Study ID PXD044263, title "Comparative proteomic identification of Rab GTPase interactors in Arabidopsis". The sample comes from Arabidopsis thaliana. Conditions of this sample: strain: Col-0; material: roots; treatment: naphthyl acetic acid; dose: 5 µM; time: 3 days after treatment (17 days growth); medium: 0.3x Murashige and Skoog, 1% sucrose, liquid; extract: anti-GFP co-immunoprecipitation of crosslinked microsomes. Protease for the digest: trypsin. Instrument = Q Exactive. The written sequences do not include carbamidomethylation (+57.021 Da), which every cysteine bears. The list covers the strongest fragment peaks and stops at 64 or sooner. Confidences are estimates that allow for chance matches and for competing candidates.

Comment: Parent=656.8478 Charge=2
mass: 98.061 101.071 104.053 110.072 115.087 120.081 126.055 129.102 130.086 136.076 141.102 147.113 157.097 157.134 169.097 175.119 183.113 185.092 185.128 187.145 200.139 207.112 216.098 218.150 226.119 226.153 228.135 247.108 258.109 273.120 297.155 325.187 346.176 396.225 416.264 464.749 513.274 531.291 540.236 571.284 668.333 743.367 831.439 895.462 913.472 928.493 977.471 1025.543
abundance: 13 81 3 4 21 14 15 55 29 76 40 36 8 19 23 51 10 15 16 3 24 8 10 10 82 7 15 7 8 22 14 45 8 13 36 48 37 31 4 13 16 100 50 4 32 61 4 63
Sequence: IASQGLPDDAGIR (secure)
Chemical formula: C55H93N17O20
Theoretical neutral mass: 1311.6783 Da
Mass error: +2.1 ppm
Bond coverage: 6 of 12
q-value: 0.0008
Precursor neutral mass: 1311.681 Da
Order not fixed by the main ion series: I1-A2, S3-Q4, G5-L6, P7-D8, A10-I12
Fragment annotation: 101.071 imm. Q, 157.134 a2+, 175.119 y1+, 185.128 b2+, 273.120 int. SQG, 396.225 int. QGLP, 416.264 y4+, 513.274 y5-H2O+, 531.291 y5+, 743.367 y7+, 895.462 y9-H2O+, 913.472 y9+